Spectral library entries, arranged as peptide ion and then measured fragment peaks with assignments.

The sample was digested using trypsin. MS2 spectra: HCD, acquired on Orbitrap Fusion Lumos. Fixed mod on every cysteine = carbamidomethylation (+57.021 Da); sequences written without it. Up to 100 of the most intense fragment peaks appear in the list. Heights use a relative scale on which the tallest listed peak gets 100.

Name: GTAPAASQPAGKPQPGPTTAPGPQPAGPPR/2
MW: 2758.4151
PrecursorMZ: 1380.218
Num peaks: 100
126.055 22
129.102 9
138.055 100
144.066 11
168.065 41
169.097 9
178.165 51
178.175 6
186.076 26
186.124 10
204.086 90
226.118 7 internal PAG
240.134 8 internal APA
274.092 16
292.103 4
309.156 4 b4-H2O
311.171 4 internal APAA
327.166 4 b4
354.213 26 internal KPQ
366.139 24
369.226 5 y3
380.193 6 b5-H2O
426.246 5 y4
437.215 4
451.232 4 b6-H2O
455.224 12 internal PAASQ
538.262 4 b7-H2O
579.325 10 internal PAGKPQ
594.334 9 y6
666.320 7 b8-H2O
684.333 5 b8
749.393 4 y16(2+)
808.432 6
819.447 4 y8
956.498 4 y10-NH3
973.520 33 y10
1037.537 4 b12
1038.551 10 y22(2+)
1044.557 9 y11
1076.301 6
1077.283 7
1094.079 6
1094.312 10
1102.274 8
1119.302 15
1120.292 13
1121.281 4
1128.256 7
1136.331 5
1137.318 17
1138.302 4
1144.296 4
1145.280 17
1145.608 5 y12
1146.267 11
1146.597 5
1155.349 4
1162.308 20
1163.295 22
1164.285 4
1170.272 6
1171.261 13
1172.242 6
1179.334 4
1180.322 20
1187.306 5
1188.285 21
1189.274 15
1197.215 4
1205.313 19
1206.301 22
1213.279 4
1214.267 13
1215.249 9
1222.345 4
1223.329 18
1231.292 17
1232.277 16
1233.261 4
1241.346 4
1248.322 12
1249.305 17
1257.279 7
1258.263 5
1262.650 5 b14
1265.661 4 y27(2+)
1266.329 9
1274.291 8
1292.308 6
1343.706 9 y14
1400.739 5 y15
1497.780 54 y16
1626.837 4
1678.858 4
1705.864 5 y18-NH3
1722.890 87 y18
1850.984 4 y19
1908.010 6 y20
1980.045 4
2076.101 18 y22
How sure: 0.98

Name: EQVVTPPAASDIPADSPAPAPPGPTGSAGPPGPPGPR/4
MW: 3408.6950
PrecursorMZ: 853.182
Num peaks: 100
126.055 8
129.102 3
138.055 14
141.102 6 internal PA-CO
155.082 3 internal PG
167.081 3
168.065 6
169.097 12 internal PA
178.168 11
186.076 6
195.113 2 internal PP
201.123 4 internal VT
204.087 26
240.098 8 b2-H2O
240.134 2 internal PAA
252.134 6 internal PPG
256.129 4 internal SPA
258.108 12 b2
264.135 8
266.150 7 internal PPA
284.124 9 internal PAD
309.192 3
311.171 5
337.187 13 internal PPAA
339.167 12 b3-H2O
353.146 4
357.177 9 b3
367.198 3 internal TPPA
371.156 11 internal PADS
387.717 11 y8(2+)
406.209 4 internal PGPPG
424.219 4 internal PPAAS
438.235 7 b4-H2O
442.194 3 internal PAASD
452.215 3
456.245 5 b4
458.224 4
468.209 3 internal PADSP
493.242 3
521.236 10
523.297 3 y5
539.245 44 internal PPAASD
539.284 6 b5-H2O
557.295 7 b5
567.295 3
576.277 3
580.320 3 y6
594.290 3
595.289 4
618.281 3
624.337 5
627.810 6
640.293 6
647.313 3
652.331 16
665.325 3
676.337 9
677.375 12 y7
679.337 3
689.324 4
699.862 10 y16(2+)
707.336 14
710.848 4
722.346 6
739.381 9 y17-H2O(2+)
748.387 100 y17(2+)
753.380 5
774.427 23 y8
820.423 3
822.439 4 b8
831.448 30 y9
832.931 3
890.442 3
893.477 4 b9
902.486 9 y10
916.478 3 y21(2+)
916.977 3 y21(2+) M+1
935.448 6
958.459 4
973.474 5
989.519 5 y11
1001.484 4
1022.481 5
1046.541 8 y12
1063.501 4
1095.533 4 b11
1101.549 4 y25(2+)
1129.530 3
1147.585 3 y13
1151.611 11
1157.561 13
1190.589 5
1208.620 6 b12
1244.642 8 y14
1254.613 5
1301.660 8 y15
1358.663 3
1398.714 18 y16
1495.767 21 y17
1663.855 8 y19
How sure: 0.99